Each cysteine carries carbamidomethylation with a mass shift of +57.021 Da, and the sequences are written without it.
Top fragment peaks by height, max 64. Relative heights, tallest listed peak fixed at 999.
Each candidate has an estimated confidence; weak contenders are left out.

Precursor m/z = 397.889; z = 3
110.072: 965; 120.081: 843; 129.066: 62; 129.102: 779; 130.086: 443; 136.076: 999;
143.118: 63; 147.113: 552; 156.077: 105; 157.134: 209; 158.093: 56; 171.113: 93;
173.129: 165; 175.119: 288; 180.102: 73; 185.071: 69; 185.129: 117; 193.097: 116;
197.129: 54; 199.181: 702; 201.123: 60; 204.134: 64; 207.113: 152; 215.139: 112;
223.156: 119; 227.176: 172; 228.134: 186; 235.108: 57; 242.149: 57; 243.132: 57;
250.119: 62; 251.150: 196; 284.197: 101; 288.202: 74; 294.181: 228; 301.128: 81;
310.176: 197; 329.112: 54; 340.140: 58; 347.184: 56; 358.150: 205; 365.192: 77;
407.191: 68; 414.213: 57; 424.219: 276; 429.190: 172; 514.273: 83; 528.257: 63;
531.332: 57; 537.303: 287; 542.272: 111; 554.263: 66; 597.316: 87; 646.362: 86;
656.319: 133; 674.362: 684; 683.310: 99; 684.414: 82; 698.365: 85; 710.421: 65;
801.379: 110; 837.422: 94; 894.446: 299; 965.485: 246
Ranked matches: {"LLAGYHINYK": "99%"}
Elemental formula: C57H86N14O14
Calculated mass: 1190.6448 Da
Intensity explained: 68%
Bond coverage: 8 of 9
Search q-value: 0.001
Observed mass: 1190.645 Da
Assignments:
m/z 110.072: imm H
m/z 129.066: AG internal
m/z 129.102: y1-H2O
m/z 130.086: y1-NH3
m/z 136.076: imm Y
m/z 147.113: y1
m/z 157.134: LA-CO internal
m/z 185.129: LA internal
m/z 199.181: a2
m/z 223.156: HI-CO internal
m/z 227.176: b2
m/z 228.134: IN internal
m/z 242.149: LAG internal
m/z 251.150: HI internal
m/z 301.128: YH internal
m/z 310.176: y2
m/z 358.150: GYH internal
m/z 365.192: HIN internal
m/z 407.191: y3-NH3
m/z 414.213: YHI internal
m/z 424.219: y3
m/z 429.190: AGYH internal
m/z 514.273: b9-H2O(2+)
m/z 528.257: YHIN internal
m/z 537.303: y4
m/z 674.362: y5
m/z 837.422: y6
m/z 894.446: y7
m/z 965.485: y8

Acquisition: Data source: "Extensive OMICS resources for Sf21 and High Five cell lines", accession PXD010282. Species in the dataset: Spodoptera frugiperda and Trichoplusia ni. Proteins were subjected to digestion with trypsin. Where isotope peaks gave a fragment's charge, it was converted to its singly charged m/z.